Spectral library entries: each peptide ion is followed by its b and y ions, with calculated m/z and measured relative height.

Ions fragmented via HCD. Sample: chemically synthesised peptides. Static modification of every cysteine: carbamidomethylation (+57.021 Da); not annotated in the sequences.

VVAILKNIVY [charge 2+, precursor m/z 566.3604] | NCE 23
182.081  98 y1+
199.144  51 b2+
270.181  25 b3+
281.150  22 y2+
369.747  3 b7++
383.265  16 b4+
426.289  33 b8++
467.292  3 y8++
475.823  25 b9++
496.349  12 b5+
624.444  3 b6+
636.372  14 y5+
738.487  27 b7+
749.456  30 y6+
851.571  100 b8+
862.540  18 y7+
933.577  88 y8+
950.640  67 b9+
1032.645  3 y9+

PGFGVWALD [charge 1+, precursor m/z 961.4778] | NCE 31
155.081  14 b2+
247.129  14 y2+
302.150  31 b3+
359.171  81 b4+
458.240  100 b5+
504.245  6 y4+
644.319  47 b6+
715.356  65 b7+
828.440  22 b8+

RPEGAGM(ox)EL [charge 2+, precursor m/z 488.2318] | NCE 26
132.102  31 y1+
254.161  13 b2+
261.145  13 y2+
284.646  4 b6++
358.163  44 b7++
383.204  8 b3+
408.180  3 y3+
422.685  68 b8++
440.225  4 b4+
511.262  23 b5+
568.284  48 b6+
593.260  2 y6+
715.319  100 b7+
722.303  1 y7+
844.362  100 b8+

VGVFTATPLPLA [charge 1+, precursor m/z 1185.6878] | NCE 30
203.139  3 y2+
256.166  5 b3+
300.192  100 y3+
413.276  6 y4+
510.329  28 y5+
575.319  9 b6+
611.376  14 y6+
676.366  9 b7+
773.419  7 b8+
886.503  7 b9+

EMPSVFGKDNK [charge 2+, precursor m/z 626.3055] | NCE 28
147.113  2 y1+
261.090  8 b2+
261.156  12 y2+
376.183  2 y3+
447.738  1 y8++
496.264  100 y9++
561.299  8 y5+
561.784  5 y10++
708.367  18 y6+
807.436  6 y7+
894.468  8 y8+
991.521  33 y9+

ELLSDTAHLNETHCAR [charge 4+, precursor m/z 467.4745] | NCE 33
175.119  13 y1+
243.134  14 b2+
246.156  10 y2+
272.126  27 y4++
322.650  28 y5++
379.845  29 y9+++
387.172  3 y6++
403.524  13 y10+++
406.187  47 y3+
437.207  27 y11+++
444.193  11 y7++
475.549  31 y12+++
500.735  29 y8++
504.560  100 y13+++
542.255  7 y14+++
543.246  41 y4+
569.265  72 y9++
604.783  28 y10++
644.293  20 y5+
655.307  33 y11++
712.820  29 y12++
756.336  53 y13++
773.336  11 y6+
812.878  2 y14++
887.379  35 y7+
1000.463  22 y8+
1137.522  4 y9+

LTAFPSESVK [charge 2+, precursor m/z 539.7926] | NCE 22
147.113  2 y1+
215.139  60 b2+
286.176  14 b3+
323.674  8 y6++
333.213  2 y3+
397.208  5 y7++
432.727  3 y8++
433.245  19 b4+
483.251  9 y9++
530.297  2 b5+
549.288  3 y5+
646.341  100 y6+
793.409  35 y7+
864.446  95 y8+
965.494  16 y9+